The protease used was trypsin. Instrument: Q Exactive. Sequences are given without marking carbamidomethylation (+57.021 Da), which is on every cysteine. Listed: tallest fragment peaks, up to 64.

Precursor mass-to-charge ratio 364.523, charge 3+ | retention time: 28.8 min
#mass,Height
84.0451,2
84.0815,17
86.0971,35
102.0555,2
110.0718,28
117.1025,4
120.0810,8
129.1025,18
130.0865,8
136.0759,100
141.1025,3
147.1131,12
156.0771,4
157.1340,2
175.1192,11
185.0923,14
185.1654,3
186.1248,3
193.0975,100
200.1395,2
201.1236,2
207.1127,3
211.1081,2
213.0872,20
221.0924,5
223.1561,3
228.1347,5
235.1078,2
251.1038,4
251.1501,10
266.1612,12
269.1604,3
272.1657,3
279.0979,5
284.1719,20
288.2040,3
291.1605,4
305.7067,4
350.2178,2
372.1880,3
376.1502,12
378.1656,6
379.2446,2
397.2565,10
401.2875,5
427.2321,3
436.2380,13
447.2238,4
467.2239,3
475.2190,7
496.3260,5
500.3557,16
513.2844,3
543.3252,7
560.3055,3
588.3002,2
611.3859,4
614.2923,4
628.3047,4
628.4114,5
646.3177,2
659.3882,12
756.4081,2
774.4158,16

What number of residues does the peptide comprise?
9 amino acid residues.

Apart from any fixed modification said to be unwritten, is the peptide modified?
No, there is none to report.

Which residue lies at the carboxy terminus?
It is lysine (K).

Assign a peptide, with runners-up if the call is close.
GYPDYVLHK - almost certain

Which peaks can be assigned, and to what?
{"Imm-K-NH3": 84.0815, "Imm-L/I": 86.0971, "Imm-H": 110.0718, "y1-H2O": 129.1025, "y1-NH3": 130.0865, "Imm-Y": 136.0759, "y1": 147.1131, "int(PD-CO)": 185.0923, "a2": 193.0975, "int(PD)": 213.0872, "b2": 221.0924, "int(LH-CO)": 223.1561, "int(DY-CO)": 251.1038, "int(LH)": 251.1501, "y2-H2O": 266.1612, "int(DY)": 279.0979, "y2": 284.1719, "y7+++": 291.1605, "int(VLH)": 350.2178, "int(YPD)": 376.1502, "int(DYV)": 378.1656, "y3-H2O": 379.2446, "y3": 397.2565, "y7-H2O++": 427.2321, "y7++": 436.2380, "int(PDYV)": 475.2190, "y4": 496.3260, "int(YVLH)": 513.2844, "int(PDYVL)": 588.3002, "y5": 659.3882, "y6-H2O": 756.4081, "y6": 774.4158}